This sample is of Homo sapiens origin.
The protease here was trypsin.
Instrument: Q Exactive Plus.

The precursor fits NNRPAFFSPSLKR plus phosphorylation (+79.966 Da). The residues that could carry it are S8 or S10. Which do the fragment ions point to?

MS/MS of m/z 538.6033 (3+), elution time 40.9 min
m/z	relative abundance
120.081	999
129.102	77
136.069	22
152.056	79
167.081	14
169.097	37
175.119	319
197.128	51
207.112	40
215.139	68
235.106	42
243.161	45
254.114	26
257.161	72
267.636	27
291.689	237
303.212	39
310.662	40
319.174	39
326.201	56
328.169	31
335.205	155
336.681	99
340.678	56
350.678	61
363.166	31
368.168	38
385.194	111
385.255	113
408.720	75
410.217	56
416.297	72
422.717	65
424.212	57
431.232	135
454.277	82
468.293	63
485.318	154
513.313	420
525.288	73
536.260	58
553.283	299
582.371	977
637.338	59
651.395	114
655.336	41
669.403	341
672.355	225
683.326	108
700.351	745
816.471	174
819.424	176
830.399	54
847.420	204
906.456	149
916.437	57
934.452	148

Localized to S10: NNRPAFFSPS(+79.97)LKR. y(5)++ at 340.678 and b(8) at 934.452 will fit S10 but will not fit S8.

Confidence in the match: 99%
Marked peaks: 120.081 (imm(F)) | 169.097 (internal-PA) | 175.119 (y(1)) | 207.112 (internal-FS-CO) | 235.106 (internal-FS) | 243.161 (y(4)-H3PO4++) | 291.689 (y(5)-H3PO4++) | 303.212 (y(2)) | 335.205 (y(6)-H3PO4++) | 340.678 (y(5)++) | 350.678 (b(6)++) | 368.168 (b(3)-NH3) | 385.194 (b(3)) | 416.297 (y(3)) | 424.212 (b(7)++) | 485.318 (y(4)-H3PO4) | 525.288 (a(5)) | 536.260 (b(5)-NH3) | 553.283 (b(5)) | 582.371 (y(5)-H3PO4) | 669.403 (y(6)-H3PO4) | 672.355 (a(6)) | 683.326 (b(6)-NH3) | 700.351 (b(6)) | 816.471 (y(7)-H3PO4) | 819.424 (a(7)) | 830.399 (b(7)-NH3) | 847.420 (b(7)) | 906.456 (a(8)) | 916.437 (b(8)-H2O) | 934.452 (b(8))